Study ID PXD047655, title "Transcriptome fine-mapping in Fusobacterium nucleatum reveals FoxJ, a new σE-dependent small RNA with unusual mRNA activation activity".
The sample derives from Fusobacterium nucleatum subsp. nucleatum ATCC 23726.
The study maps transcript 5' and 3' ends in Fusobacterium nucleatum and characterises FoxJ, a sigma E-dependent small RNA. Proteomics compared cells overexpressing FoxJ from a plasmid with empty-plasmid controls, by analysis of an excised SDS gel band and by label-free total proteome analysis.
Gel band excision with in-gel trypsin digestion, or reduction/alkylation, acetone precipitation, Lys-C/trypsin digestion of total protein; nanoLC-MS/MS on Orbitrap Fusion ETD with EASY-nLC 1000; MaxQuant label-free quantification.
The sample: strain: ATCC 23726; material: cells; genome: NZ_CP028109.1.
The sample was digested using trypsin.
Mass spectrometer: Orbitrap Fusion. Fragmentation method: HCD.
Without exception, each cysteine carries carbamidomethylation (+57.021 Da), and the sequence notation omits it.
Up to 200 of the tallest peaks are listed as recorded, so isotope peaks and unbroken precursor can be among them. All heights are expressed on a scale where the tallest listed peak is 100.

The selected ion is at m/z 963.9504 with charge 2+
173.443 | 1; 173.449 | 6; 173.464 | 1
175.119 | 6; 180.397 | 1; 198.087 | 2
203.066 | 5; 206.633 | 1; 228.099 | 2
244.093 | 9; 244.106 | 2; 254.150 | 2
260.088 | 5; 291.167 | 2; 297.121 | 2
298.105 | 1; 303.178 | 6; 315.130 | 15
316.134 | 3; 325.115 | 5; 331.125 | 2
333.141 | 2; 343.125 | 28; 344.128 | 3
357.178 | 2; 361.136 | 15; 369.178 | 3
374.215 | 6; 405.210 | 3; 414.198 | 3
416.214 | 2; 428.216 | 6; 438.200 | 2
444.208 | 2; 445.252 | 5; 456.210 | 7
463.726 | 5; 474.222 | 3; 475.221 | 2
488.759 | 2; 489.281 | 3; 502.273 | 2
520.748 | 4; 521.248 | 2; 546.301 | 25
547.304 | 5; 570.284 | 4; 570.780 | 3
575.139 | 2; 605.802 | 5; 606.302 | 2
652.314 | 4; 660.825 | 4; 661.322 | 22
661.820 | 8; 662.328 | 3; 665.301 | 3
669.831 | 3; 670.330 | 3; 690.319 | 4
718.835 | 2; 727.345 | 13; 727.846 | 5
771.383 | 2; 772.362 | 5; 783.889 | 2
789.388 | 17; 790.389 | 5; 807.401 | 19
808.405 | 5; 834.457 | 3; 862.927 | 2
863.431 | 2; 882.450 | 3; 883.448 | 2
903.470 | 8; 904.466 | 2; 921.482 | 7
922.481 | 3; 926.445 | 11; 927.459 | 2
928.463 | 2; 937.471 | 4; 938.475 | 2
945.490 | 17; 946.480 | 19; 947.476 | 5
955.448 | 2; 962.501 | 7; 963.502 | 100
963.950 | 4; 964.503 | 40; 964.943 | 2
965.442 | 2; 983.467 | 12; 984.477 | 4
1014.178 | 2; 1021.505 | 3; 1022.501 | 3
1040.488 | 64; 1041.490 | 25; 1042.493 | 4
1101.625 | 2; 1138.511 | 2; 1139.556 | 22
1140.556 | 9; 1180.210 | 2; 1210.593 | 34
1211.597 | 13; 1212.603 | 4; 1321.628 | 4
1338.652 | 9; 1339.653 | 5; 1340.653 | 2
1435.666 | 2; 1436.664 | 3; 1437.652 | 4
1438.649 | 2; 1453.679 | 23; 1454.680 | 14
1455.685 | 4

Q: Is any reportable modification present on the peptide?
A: Yes, specifically deamidation on N6.

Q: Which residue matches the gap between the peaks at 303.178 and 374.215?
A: The gap equals 71.037 and corresponds to alanine (A), which has a residue mass of 71.037.

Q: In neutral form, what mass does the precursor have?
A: 1925.886 Da, calculated as (m/z − 1.00728) × 2.

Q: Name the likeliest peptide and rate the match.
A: SDGTIN[Deamidated]QAVGGHQDTAAGAR
Posterior probability: 99%

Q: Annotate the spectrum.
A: 175.119 is y1, 203.066 is b2, 244.093 is N[Deamidated]Q internal, 260.088 is b3, 303.178 is y3, 315.130 is N[Deamidated]QA internal, 316.134 is N[Deamidated]QA internal M+1, 333.141 is a4, 343.125 is b4-18, 344.128 is b4-18 M+1, 357.178 is IN[Deamidated]Q internal, 361.136 is b4, 374.215 is y4, 414.198 is N[Deamidated]QAV internal, 428.216 is IN[Deamidated]QA internal, 445.252 is y5, 456.210 is b5-18, 474.222 is b5, 520.748 is y11^2+, 521.248 is y11^2+ M+1, 546.301 is y6, 547.304 is y6 M+1, 570.284 is y12^2+, 570.780 is y12^2+ M+1, 605.802 is y13^2+, 606.302 is y13^2+ M+1, 660.825 is y14-18^2+, 661.322 is y7, 662.328 is y7 M+1, 669.831 is y14^2+, 670.330 is y14^2+ M+1, 718.835 is y15-17^2+, 727.345 is y15^2+, 727.846 is y15^2+ M+1, 771.383 is y8-18, 772.362 is y8-17, 783.889 is y16^2+, 789.388 is y8, 790.389 is y8 M+1, 862.927 is y18^2+, 863.431 is y18^2+ M+1, 926.445 is y9, 963.950 is p^2+, 983.467 is y10, 984.477 is y10 M+1, 1040.488 is y11, 1041.490 is y11 M+1, 1042.493 is y11 M+2, 1138.511 is b12, 1139.556 is y12, 1140.556 is y12 M+1, 1210.593 is y13, 1211.597 is y13 M+1, 1212.603 is y13 M+2, 1321.628 is y14-17, 1338.652 is y14, 1339.653 is y14 M+1, 1340.653 is y14 M+2, 1435.666 is y15-18, 1436.664 is y15-17, 1453.679 is y15, 1454.680 is y15 M+1, 1455.685 is y15 M+2

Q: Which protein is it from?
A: Citrate lyase alpha chain (citF, D5RB15), residues 392 to 411.

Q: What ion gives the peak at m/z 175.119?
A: m/z: 175.119 | Ion: y1 | Description: the last residue (R), charge 1+

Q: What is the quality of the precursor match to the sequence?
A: The calculated m/z equals 963.9486; accordingly, the error equals +1.8 ppm.

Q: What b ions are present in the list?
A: b2, b3, b4, b5 and b12.